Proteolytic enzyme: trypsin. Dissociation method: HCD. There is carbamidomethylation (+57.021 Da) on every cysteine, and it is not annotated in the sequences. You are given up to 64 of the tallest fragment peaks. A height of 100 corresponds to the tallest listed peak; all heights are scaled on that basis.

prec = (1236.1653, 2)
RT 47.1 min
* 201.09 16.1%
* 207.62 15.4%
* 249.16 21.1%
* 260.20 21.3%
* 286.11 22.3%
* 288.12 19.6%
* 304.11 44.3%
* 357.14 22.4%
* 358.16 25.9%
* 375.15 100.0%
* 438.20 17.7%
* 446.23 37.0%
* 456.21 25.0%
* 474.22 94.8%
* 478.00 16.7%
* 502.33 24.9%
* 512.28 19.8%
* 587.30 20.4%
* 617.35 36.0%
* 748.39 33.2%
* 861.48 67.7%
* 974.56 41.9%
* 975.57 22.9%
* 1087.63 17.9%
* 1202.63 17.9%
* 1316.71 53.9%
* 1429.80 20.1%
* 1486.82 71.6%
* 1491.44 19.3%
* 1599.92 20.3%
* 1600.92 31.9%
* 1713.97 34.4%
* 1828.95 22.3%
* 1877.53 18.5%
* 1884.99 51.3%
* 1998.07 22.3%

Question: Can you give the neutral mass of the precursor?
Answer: Taking the proton mass 1.00728 off the m/z and then multiplying by 2 gives 2470.316 Da.

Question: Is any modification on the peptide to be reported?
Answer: None.

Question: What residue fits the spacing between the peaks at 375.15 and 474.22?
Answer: That is a gap of 99.07, so it matches valine (V) (residue mass 99.07).

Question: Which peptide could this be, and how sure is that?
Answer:
1. SSEAVIGNNLGLNDIILMDLEIK: near certain

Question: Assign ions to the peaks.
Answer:
m/z 375.15: b4+
m/z 474.22: b5+
m/z 1486.82: y13+
m/z 861.48: y7+
m/z 1316.71: y11+
m/z 1884.99: y17+
m/z 304.11: b3+
m/z 974.56: y8+
m/z 617.35: y5+
m/z 1713.97: y15+
m/z 748.39: y6+
m/z 1600.92: y14+ 13C
m/z 358.16: internal-DLE
m/z 456.21: b5-H2O+
m/z 502.33: y4+
m/z 357.14: b4-H2O+
m/z 1998.07: y18+
m/z 286.11: b3-H2O+
m/z 260.20: y2+
m/z 587.30: b6+
m/z 1599.92: y14+
m/z 1429.80: y12+
m/z 288.12: internal-SEA
m/z 1087.63: y9+

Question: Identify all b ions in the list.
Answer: b3, b4, b5 and b6.

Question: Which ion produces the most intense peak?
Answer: m/z 375.15 is assigned as b4+, that is, the first 4 residues (SSEA), charge 1+.

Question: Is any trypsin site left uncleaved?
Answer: None were missed.

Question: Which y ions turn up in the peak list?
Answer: y2, y4, y5, y6, y7, y8, y9, y11, y12, y13, y14, y15, y17 and y18.